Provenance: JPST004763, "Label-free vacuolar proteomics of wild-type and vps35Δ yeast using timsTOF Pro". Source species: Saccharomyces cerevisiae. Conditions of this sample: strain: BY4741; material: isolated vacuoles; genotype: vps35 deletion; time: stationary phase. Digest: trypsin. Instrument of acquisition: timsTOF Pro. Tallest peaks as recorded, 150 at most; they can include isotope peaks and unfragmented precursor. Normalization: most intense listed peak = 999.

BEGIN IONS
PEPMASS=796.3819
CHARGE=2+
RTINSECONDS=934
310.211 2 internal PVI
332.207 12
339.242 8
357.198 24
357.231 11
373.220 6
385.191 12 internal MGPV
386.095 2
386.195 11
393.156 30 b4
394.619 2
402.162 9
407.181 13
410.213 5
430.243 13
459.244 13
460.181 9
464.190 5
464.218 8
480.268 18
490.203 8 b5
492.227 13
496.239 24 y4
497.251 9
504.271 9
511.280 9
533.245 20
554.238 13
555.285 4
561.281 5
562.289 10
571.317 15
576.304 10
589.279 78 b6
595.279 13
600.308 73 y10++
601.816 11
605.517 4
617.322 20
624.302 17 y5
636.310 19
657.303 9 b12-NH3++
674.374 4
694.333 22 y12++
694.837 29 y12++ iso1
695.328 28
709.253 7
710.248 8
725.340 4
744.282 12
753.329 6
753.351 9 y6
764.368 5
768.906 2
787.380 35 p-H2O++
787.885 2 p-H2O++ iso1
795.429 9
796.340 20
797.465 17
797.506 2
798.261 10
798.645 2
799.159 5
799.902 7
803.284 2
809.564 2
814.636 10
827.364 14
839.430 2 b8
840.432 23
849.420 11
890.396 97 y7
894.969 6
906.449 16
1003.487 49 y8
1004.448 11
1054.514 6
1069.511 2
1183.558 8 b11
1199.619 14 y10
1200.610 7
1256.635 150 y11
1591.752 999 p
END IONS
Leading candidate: GFMGPVIHEQSFDK
Confidence: confident, 99%
Close rivals: none
Modifications: none | Elemental formula: C72H106N18O21S | Error: -0.5 ppm | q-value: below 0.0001 | From protein: Delta-1-pyrroline-5-carboxylate dehydrogenase, mitochondrial (PUT2, P07275) | Taxon: Saccharomyces cerevisiae | Measured neutral mass: 1590.749 Da